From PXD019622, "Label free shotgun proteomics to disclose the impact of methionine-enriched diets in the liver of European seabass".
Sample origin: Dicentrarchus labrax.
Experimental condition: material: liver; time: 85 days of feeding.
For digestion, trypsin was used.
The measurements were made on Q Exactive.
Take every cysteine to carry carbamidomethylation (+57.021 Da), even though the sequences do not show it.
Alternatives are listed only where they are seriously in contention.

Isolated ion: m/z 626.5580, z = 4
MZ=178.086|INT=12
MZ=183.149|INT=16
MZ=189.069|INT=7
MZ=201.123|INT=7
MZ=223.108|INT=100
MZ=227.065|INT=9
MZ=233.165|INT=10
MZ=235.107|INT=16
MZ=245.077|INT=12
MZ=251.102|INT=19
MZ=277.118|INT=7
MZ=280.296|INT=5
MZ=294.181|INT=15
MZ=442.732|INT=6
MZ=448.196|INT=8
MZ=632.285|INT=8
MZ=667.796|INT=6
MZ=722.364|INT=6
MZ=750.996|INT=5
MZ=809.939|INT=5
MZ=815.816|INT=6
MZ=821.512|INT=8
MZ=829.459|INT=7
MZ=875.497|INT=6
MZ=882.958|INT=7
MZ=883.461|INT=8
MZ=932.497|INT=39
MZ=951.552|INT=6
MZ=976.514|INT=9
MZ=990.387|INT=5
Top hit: SYEDFPGPPTHWLFGHVLEFK - probable, 90%
Mods: none
Error: +0.8 ppm
Bonds covered: 5 of 20
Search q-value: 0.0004
Neutral mass: 2502.203 Da
Stretches of unproven order: S1-Y2, E3-P6, G7-L13, G15-E19, F20-K21
Interpreted peaks: a2 223.108; b2 251.102; y2 294.181; ED internal 245.077; y8 976.514; ED-H2O internal 227.065; y15^2 13C 883.461; EF internal 277.118; y7 829.459; y15^2 882.958